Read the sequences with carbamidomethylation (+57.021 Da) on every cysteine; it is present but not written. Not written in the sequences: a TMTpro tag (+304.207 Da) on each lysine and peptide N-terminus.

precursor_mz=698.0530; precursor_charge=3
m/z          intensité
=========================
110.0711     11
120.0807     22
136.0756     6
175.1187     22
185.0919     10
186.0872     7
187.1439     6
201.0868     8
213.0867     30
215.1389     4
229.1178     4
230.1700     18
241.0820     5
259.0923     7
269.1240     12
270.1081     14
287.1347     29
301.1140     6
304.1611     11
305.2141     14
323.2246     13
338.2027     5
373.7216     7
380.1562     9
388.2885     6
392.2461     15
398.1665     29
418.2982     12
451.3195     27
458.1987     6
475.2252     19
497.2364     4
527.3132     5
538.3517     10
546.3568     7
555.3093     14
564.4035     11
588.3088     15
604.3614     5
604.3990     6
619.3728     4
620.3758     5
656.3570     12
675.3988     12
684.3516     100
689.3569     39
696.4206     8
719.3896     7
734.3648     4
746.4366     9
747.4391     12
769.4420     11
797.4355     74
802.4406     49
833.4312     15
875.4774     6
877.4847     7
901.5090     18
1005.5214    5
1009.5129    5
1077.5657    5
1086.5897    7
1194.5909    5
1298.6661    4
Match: LQEAEEAVEAVN(-nh3)AK
Confidence: 35%
Competing matches: other, probability 65%
Peak annotations: intact tag (305.2141), b1 (418.2982), y1 (451.3195), b2 (546.3568), y3 (619.3728), b3 (675.3988), b4 (746.4366), b5 (875.4774)

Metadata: This one is from Homo sapiens. For digestion, trypsin was used. Instrument: Orbitrap Exploris 480 (fragmentation by HCD).